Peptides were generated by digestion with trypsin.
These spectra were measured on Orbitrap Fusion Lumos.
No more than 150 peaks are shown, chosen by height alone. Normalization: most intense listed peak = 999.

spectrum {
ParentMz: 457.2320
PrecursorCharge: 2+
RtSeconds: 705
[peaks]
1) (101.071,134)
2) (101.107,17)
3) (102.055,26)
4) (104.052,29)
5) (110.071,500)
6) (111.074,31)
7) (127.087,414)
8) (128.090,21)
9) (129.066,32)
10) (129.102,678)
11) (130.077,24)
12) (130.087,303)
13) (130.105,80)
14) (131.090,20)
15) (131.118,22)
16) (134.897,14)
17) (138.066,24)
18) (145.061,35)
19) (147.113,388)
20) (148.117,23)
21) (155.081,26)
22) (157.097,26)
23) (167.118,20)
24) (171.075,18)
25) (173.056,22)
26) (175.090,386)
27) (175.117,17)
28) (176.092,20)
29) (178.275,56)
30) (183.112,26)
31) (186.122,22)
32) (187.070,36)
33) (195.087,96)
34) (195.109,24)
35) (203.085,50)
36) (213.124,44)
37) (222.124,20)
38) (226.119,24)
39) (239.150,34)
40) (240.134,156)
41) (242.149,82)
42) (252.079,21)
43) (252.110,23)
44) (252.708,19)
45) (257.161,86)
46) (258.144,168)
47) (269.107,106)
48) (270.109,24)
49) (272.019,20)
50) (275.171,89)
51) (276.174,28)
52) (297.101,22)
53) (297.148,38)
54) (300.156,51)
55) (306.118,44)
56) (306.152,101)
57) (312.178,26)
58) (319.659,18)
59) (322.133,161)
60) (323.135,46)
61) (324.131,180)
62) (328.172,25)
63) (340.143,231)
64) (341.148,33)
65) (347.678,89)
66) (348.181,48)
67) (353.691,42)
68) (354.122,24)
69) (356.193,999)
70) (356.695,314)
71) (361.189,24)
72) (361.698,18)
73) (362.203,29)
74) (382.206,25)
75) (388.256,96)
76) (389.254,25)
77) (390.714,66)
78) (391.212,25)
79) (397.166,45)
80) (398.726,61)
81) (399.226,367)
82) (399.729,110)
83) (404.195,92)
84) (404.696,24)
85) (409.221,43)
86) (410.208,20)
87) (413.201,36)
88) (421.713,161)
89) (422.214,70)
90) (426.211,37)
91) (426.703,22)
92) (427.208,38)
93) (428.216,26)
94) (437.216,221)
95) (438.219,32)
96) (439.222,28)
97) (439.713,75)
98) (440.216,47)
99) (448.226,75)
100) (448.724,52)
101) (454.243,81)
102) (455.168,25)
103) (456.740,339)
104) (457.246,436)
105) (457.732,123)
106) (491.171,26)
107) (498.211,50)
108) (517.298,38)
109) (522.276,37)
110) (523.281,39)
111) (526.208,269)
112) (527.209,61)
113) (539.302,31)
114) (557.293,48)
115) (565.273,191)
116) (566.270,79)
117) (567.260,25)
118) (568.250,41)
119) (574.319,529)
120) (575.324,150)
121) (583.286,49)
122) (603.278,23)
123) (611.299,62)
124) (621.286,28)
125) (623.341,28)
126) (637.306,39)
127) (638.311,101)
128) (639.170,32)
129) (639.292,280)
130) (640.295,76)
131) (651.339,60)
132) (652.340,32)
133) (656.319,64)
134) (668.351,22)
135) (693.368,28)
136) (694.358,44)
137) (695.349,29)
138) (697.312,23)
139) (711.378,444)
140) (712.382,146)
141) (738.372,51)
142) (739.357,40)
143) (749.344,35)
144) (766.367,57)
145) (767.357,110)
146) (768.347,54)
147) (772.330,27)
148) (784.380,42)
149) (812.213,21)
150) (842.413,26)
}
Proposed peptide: AMHGELQK
Confidence: 0.99
Elemental formula: C38H64N12O12S; Share of listed intensity explained: 65%; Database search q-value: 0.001; Order taken from the database: none
Labelled peaks: imm Q = 101.071, imm K = 101.107, imm E = 102.055, imm M = 104.052, imm H = 110.071, imm H M+1 = 111.074, y(1)-H2O = 129.102, y(1)-NH3 = 130.087, y(1)-H2O M+1 = 130.105, y(1)-NH3 M+1 = 131.090, y(1) = 147.113, y(1) M+1 = 148.117, a(2) = 175.090, a(2) M+1 = 176.092, GE internal = 187.070, HG internal = 195.087, b(2) = 203.085, LQ internal = 242.149, y(2)-H2O = 257.161, y(2)-NH3 = 258.144, MH internal = 269.107, MH internal M+1 = 270.109, y(2) = 275.171, y(2) M+1 = 276.174, GEL internal = 300.156, HGE-H2O internal = 306.118, b(3)-H2O = 322.133, b(3)-H2O M+1 = 323.135, HGE internal = 324.131, b(3) = 340.143, b(3) M+1 = 341.148, y(6)-NH3++ = 347.678, y(6)-NH3++ M+1 = 348.181, y(6)++ = 356.193, y(6)++ M+1 = 356.695, y(3) = 388.256, b(4) = 397.166, y(7)-NH3++ = 413.201, y(7)++ = 421.713, y(7)++ M+1 = 422.214, GELQ internal = 428.216, HGEL internal = 437.216, HGEL internal M+1 = 438.219, p-H2O++ = 448.226, p-H2O++ M+1 = 448.724, MHGE internal = 455.168, a(5) = 498.211, y(4) = 517.298, b(5) = 526.208, b(5) M+1 = 527.209, y(5)-NH3 = 557.293, y(5) = 574.319, y(5) M+1 = 575.324, a(6) = 611.299, b(6)-H2O = 621.286, b(6) = 639.292, b(6) M+1 = 640.295, y(6)-H2O = 693.368, y(6)-NH3 = 694.358, y(6) = 711.378, y(6) M+1 = 712.382, a(7) = 739.357, b(7)-H2O = 749.344, b(7) = 767.357, y(7) = 842.413